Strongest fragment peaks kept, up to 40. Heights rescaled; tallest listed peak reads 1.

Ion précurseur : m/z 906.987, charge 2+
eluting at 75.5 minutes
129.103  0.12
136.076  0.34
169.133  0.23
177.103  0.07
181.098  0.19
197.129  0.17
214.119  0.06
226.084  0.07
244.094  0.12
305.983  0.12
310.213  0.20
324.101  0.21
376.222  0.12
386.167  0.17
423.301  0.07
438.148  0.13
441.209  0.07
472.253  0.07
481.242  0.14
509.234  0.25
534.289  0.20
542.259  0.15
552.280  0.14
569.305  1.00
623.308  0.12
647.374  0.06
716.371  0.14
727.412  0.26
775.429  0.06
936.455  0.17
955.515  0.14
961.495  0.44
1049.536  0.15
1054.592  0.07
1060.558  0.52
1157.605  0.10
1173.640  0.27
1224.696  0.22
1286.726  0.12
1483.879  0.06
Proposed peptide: ENSPVLIVGEQLSATQK
Confidence in the match: near certain, 99%
Modified residues: none
Explained intensity: 39%
Protein match: Cell wall-binding protein cwp14 (cwp14, Q183H0)
Residues: 285-301
Protein's organism: Clostridioides difficile
Order taken from the database: E1-N2, S3-V5, G9-E10, S13-A14, T15-K17
Interpreted peaks: y1-H2O+ = 129.103, b2-H2O+ = 226.084, b2+ = 244.094, internal-PVL = 310.213, y3+ = 376.222, y9-H2O++ = 472.253, y9++ = 481.242, b5-H2O+ = 509.234, y5+ = 534.289, b6-NH3+ = 623.308, y6+ = 647.374, y7+ = 775.429, y9+ = 961.495, y10+ = 1060.558, y11+ = 1173.640, y12+ = 1286.726

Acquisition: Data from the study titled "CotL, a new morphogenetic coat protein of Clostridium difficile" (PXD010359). Organism(s): Clostridioides difficile 630. Sample details: strain: 630; material: spores; extract: total spore proteins, urea 8 M. enzyme=trypsin. The measurements used Q Exactive HF as the mass spectrometer and HCD for fragmentation.